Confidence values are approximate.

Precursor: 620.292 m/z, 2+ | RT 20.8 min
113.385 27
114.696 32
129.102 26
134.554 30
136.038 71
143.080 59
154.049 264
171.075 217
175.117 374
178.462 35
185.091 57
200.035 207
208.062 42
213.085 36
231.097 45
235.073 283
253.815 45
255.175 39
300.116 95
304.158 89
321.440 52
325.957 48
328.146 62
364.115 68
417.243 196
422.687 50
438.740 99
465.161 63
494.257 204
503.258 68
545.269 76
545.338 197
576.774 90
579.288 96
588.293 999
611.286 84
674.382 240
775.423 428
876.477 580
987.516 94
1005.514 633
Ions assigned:
mz,ion
175.117,y1 +R
304.158,y2 +E
417.243,y3 +L
545.338,y4 +K
674.382,y5 +E
775.423,y6 +T
876.477,y7 +T
438.740,y7++
1005.514,y8 +E
503.258,y8++
576.774,y9++ +M[Oxidation]
235.073,b2 +SM[Oxidation]
364.115,b3 +E
465.161,b4 +T
494.257,y8-H2O++
171.075,b2-CH4SO
300.116,b3-CH4SO
588.293,precursor-CH4SO++
611.286,precursor-H2O++
213.085,int. ET-H2O
231.097,int. ET
Assignment: SM[Oxidation]ETTEKLER
Certainty: 0.99
Alternatives: none
Modified residues: oxidation on M2; Formula: C49H86N14O21S; Theoretical neutral mass: 1238.5813 Da; Share of listed intensity explained: 78%; Order taken from the database: none

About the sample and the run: In terms of species, the sample is from Homo sapiens. Method used for fragmentation: HCD.